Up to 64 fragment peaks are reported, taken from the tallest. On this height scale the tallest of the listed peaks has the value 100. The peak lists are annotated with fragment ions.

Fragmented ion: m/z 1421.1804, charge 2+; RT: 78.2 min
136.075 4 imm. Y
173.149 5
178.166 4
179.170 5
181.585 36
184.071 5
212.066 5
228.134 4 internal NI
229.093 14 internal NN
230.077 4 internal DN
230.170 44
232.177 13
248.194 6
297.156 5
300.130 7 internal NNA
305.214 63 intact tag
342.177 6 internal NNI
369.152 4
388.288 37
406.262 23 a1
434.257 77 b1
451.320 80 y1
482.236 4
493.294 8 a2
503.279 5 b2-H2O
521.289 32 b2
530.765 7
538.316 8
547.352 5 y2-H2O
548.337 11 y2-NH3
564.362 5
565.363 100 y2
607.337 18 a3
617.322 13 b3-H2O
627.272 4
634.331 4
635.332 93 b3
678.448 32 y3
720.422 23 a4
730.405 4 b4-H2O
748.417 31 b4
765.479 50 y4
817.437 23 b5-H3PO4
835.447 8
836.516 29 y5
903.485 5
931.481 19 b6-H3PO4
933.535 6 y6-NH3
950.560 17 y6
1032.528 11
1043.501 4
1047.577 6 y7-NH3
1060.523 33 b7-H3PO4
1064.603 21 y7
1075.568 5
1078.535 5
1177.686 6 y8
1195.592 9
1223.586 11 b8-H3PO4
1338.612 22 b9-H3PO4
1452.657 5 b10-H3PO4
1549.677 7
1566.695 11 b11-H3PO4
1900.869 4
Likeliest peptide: (+304.21)-ESNIS(+79.97)NEYDNNINNASINK(+304.21) [0.99]
Mods: a TMTpro tag on the N-terminus, phosphorylation on S5 and a TMTpro tag on K19
Molecular formula: C103[13C]14H188N29[15N]4O46P
Theoretical neutral mass: 2840.3475 Da
Intensity explained: 78%
Observed mass: 2840.346 Da
Stretches of unproven order: S5-N11

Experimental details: The sample was taken from Plasmodium falciparum 3D7. Saponin-lysed schizonts, urea extraction, LysC/trypsin digestion, TMTpro 18-plex labelling, SMOAC (TiO2 and Fe-NTA) phosphopeptide enrichment, high-pH reversed-phase fractionation; nanoLC on 50 cm EASY-Spray column, Orbitrap DDA with HCD MS2 and SPS MS3. The sample: strain: 3D7; material: schizonts; treatment: compound 2 for 2 h then washout for 15 min; extract: phosphopeptides (SMOAC TiO2 and Fe-NTA), high pH reversed-phase fraction; tmt mix: PKG-GFP control, pkg T695A and pkg T695E lines (rapamycin treated), 3 biological x 2 technical replicates; fraction: 4. Protease used: trypsin. MS2 spectra: HCD, acquired on Orbitrap Eclipse.